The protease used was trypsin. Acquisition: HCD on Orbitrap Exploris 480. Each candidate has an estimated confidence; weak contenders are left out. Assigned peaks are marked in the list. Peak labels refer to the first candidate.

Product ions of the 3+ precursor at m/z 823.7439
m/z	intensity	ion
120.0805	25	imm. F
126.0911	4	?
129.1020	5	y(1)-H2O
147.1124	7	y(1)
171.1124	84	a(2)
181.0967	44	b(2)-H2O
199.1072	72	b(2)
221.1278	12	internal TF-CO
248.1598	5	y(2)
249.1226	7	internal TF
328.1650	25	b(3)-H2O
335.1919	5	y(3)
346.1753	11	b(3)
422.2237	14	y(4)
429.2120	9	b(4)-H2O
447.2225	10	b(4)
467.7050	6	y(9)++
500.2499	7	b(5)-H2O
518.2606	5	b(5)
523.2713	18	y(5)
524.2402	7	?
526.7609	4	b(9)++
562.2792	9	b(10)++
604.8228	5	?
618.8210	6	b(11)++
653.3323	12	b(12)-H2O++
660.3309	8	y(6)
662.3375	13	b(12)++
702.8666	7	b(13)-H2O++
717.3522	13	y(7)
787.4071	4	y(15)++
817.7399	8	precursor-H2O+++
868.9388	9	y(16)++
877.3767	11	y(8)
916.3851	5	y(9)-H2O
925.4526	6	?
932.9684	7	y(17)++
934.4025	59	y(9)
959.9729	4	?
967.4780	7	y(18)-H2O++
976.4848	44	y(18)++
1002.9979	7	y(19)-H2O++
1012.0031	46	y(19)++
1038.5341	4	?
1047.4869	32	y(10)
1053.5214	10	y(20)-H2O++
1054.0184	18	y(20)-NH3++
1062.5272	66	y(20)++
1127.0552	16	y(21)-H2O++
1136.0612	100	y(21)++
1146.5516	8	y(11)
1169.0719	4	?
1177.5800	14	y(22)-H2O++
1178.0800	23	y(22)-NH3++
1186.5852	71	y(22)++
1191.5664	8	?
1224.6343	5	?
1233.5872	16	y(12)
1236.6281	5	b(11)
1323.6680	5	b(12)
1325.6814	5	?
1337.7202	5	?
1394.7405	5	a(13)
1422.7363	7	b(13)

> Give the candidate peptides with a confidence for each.
PTFTASQYRALSVLGC(+57.02)GHTSSTK, probability 0.99

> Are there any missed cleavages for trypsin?
Cleavage was missed after R9, for a total of 1.

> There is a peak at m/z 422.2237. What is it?
The signal at m/z 422.2237 is annotated y(4): the last 4 residues (SSTK), charge 1+.